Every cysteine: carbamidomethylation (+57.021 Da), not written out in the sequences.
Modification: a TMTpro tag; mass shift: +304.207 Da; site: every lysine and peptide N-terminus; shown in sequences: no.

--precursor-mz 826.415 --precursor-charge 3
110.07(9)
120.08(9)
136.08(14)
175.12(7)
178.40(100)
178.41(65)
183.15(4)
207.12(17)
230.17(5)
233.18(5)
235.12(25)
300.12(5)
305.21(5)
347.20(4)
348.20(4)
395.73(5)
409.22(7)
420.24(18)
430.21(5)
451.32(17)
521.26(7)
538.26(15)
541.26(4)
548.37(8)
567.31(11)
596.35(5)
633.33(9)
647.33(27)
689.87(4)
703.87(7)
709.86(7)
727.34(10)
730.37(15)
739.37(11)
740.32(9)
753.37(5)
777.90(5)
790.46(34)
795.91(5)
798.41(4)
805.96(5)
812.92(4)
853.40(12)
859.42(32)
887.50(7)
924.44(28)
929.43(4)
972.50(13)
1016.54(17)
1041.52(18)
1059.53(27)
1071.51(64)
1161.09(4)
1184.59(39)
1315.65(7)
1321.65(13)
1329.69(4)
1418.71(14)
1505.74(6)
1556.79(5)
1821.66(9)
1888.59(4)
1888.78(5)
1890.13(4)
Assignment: N[Deamidated]FYELSPHIFALSDEAYR
Probability correct: 0.99
Not ruled out: none close
PTMs: deamidation on N1
Backbone bonds with an ion: 15 of 17
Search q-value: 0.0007
From protein: Unconventional myosin-Ib (MYO1B, O43795)
Order not shown by the fragments: S13-D14, A16-Y17
Assignments:
110.07 → imm(H)
120.08 → imm(F)
136.08 → imm(Y)
175.12 → y1
207.12 → internal PH-CO
235.12 → internal PH
305.21 → cleaved tag
348.20 → internal PHI
409.22 → y3
420.24 → b1
538.26 → y4
567.31 → b2
647.33 → b8++
703.87 → b9++
709.86 → y12++
730.37 → b3
740.32 → y6
753.37 → y13++
812.92 → b11++
853.40 → y7
859.42 → b4
924.44 → y8
972.50 → b5
1041.52 → b6-H2O
1059.53 → b6
1071.51 → y9
1184.59 → y10
1321.65 → y11
1418.71 → y12
1505.74 → y13

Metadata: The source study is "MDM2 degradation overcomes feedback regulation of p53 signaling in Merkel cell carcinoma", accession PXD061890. The specimen is from Homo sapiens. Enzymatic digestion was performed using trypsin. For these measurements the instrument was Orbitrap Fusion Lumos and fragmentation was done by HCD.